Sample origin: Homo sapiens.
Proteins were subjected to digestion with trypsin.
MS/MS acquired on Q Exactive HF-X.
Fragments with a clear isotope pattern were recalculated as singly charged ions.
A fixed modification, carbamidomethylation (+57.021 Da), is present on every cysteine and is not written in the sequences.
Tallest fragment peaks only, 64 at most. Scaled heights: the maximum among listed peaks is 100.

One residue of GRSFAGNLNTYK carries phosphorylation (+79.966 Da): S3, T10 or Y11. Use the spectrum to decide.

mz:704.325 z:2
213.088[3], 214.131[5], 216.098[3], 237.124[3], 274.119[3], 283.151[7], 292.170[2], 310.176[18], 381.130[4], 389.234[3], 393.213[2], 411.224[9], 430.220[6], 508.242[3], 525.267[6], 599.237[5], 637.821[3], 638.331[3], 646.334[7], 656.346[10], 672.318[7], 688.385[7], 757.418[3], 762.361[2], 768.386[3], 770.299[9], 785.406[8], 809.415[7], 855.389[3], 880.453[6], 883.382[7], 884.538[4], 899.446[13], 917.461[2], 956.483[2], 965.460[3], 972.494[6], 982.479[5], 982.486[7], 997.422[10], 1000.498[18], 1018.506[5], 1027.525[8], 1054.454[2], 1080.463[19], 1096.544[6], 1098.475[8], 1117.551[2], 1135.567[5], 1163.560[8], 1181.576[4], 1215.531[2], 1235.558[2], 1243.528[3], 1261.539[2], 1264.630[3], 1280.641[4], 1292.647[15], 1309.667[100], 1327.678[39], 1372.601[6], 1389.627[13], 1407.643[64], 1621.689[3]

Result: site S3, GRS(ph)FAGNLNTYK. Fits S3, not T10: y3 at 411.224, b7 at 770.299 and b9 at 997.422. The evidence from y2 at 310.176, b7 at 770.299 and b9 at 997.422 fits S3 and not Y11.

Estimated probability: 99%
Peaks accounted for: 214.13 -> b2, 283.15 -> b3-H3PO4, 310.18 -> y2, 381.13 -> b3, 393.21 -> y3-H2O, 411.22 -> y3, 430.22 -> b4-H3PO4, 508.24 -> y4-NH3, 525.27 -> y4, 599.24 -> b5, 672.32 -> b7-H3PO4, 770.30 -> b7, 785.41 -> b8-H3PO4, 809.42 -> y7, 855.39 -> a8, 880.45 -> y8, 883.38 -> b8, 899.45 -> b9-H3PO4, 997.42 -> b9, 1000.50 -> b10-H3PO4, 1027.53 -> y9, 1080.46 -> b10-H2O, 1096.54 -> y10-H3PO4, 1098.48 -> b10, 1163.56 -> b11-H3PO4, 1243.53 -> b11-H2O, 1261.54 -> b11, 1407.64 -> p